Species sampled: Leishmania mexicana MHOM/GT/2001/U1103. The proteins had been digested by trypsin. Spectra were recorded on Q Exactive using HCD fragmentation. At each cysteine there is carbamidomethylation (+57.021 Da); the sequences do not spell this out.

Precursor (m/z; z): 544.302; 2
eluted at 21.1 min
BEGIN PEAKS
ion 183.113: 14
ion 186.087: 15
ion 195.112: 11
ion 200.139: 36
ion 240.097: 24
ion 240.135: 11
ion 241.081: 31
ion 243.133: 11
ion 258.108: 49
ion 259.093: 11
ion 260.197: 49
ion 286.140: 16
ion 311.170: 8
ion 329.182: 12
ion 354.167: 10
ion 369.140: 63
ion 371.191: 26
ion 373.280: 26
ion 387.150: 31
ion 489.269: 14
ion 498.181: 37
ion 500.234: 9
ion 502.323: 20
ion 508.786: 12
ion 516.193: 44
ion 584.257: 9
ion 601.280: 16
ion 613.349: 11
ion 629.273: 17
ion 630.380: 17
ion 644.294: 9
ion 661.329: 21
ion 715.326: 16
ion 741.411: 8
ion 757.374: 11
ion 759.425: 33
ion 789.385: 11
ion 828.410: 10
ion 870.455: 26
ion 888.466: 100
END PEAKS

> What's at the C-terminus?
K (lysine).

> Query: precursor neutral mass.
Applying (m/z − 1.00728) × 2 yields 1086.589 Da.

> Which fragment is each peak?
183.113 -> b2-17; 200.139 -> b2; 240.097 -> int EQ-18; 241.081 -> int EE-18; 243.133 -> int EL; 258.108 -> int EQ; 259.093 -> int EE; 260.197 -> y2; 311.170 -> b3-18; 329.182 -> b3; 369.140 -> int EEQ-18; 371.191 -> int QEL; 373.280 -> y3; 387.150 -> int EEQ; 500.234 -> int EQEL; 502.323 -> y4; 508.786 -> y8^2+; 516.193 -> int EEQE; 613.349 -> y5-17; 630.380 -> y5; 715.326 -> b6; 741.411 -> y6-18; 759.425 -> y6; 828.410 -> b7; 870.455 -> y7-18; 888.466 -> y7

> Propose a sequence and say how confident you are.
AKEEQELLK [high, 99%]

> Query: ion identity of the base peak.
At m/z 888.466: y7, corresponding to the last 7 residues (EEQELLK), charge 1+.

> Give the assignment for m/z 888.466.
The ion observed at m/z 888.466 is y7. It represents the last 7 residues (EEQELLK), charge 1+.